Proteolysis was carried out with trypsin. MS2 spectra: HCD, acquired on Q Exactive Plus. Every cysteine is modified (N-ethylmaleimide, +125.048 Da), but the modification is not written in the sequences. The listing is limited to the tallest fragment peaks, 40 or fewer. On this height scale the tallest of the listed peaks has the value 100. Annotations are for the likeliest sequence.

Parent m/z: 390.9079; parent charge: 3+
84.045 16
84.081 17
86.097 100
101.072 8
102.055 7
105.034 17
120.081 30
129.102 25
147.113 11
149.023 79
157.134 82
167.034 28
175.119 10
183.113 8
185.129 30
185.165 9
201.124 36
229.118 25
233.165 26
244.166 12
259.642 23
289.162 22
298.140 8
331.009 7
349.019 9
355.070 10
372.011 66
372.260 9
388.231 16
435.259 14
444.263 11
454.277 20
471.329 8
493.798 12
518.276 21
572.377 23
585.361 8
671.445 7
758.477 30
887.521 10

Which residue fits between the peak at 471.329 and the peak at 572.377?
The spacing of 101.048 matches threonine (T), whose residue mass is 101.048.

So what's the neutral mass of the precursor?
Subtract 1.00728 from the m/z and multiply the result by 3: 1169.702 Da.

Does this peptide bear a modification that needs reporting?
Nope.

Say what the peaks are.
147.113: y1, 244.166: y2, 372.260: y3, 471.329: y4, 572.377: y5, 671.445: y6, 758.477: y7, 887.521: y8, 444.263: y8(2+), 493.798: y9(2+), 185.129: b2, 129.102: y1-H2O, 435.259: y8-H2O(2+), 157.134: a2, 84.045: immonium E-H2O, 84.081: immonium K-NH3, 86.097: immonium L/I, 102.055: immonium E

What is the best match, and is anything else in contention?
ALVESVTVKPK
Estimated probability: 0.99

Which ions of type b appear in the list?
b2.